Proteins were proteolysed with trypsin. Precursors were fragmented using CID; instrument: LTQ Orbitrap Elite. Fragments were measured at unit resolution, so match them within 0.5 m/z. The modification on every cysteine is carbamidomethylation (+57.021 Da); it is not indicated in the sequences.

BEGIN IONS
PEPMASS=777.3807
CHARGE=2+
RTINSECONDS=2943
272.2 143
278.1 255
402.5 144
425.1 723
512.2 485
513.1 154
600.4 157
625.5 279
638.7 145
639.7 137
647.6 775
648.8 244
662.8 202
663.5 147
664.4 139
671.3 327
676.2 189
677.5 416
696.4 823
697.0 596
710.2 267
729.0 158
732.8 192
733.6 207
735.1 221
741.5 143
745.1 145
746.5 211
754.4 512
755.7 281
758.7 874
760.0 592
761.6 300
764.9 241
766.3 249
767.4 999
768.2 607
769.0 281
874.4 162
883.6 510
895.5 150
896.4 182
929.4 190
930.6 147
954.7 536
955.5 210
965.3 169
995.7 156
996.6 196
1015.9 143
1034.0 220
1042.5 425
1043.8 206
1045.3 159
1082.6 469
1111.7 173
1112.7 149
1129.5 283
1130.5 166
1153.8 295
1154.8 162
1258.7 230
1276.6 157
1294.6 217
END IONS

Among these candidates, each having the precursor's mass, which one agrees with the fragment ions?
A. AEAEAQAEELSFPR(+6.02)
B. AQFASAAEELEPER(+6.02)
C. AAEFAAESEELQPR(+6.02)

Candidate A: AEAEAQAEELSFPR(+6.02). Matched b and y ions per candidate: 18 for A, 3 for B and 5 for C.

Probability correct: 99%
Assigned peaks:
- y2, 278.1
- y3, 425.1
- y4, 512.2
- y5, 625.5
- y6, 754.4
- y7, 883.6
- y8, 954.7
- y9, 1082.6
- y10, 1153.8
- y12++, 677.5
- b3, 272.2
- b6, 600.4
- b7, 671.3
- b9, 929.4
- b10, 1042.5
- b11, 1129.5
- b12, 1276.6
- b12-H2O, 1258.7
- y4 isotope, 513.1
- y8 isotope, 955.5
- b11 isotope, 1130.5
- y10 isotope, 1154.8